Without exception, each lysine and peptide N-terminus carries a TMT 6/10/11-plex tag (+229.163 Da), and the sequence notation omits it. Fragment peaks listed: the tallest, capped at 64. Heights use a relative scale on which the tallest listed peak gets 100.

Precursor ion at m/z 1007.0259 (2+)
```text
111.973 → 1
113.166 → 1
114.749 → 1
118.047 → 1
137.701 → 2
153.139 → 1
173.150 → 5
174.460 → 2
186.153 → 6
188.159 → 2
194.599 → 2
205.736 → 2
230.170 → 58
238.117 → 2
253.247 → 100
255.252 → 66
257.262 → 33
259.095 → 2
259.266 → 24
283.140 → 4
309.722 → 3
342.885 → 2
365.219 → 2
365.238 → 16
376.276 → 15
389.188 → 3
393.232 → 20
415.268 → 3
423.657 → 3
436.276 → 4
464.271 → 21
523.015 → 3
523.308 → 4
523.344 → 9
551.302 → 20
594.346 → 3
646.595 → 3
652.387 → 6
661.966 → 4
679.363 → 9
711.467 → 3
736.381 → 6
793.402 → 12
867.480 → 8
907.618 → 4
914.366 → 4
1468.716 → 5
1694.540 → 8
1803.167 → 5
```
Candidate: YASAGGGPANASQEFK (prob. 0.99)
Theoretical neutral mass: 2012.0369 Da
Error: +0.2 ppm
Cleavages seen: 10 of 15
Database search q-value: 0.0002
Peak annotations:
| m/z | ion |
|---|---|
| 230.170 | cleaved tag |
| 283.140 | internal PAN |
| 365.238 | a_1 |
| 376.276 | y_1 |
| 393.232 | b_1 |
| 436.276 | a_2 |
| 464.271 | b_2 |
| 523.308 | a_3 |
| 523.344 | y_2 |
| 551.302 | b_3 |
| 652.387 | y_3 |
| 679.363 | b_5 |
| 736.381 | b_6 |
| 793.402 | b_7 |
| 867.480 | y_5 |

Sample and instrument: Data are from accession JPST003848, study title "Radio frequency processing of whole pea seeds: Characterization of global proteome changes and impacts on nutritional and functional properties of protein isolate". The sample is from Lathyrus oleraceus subsp. oleraceus. Sample details: material: seed protein isolate. The protease here was trypsin. The experiment used Q Exactive as its mass spectrometer.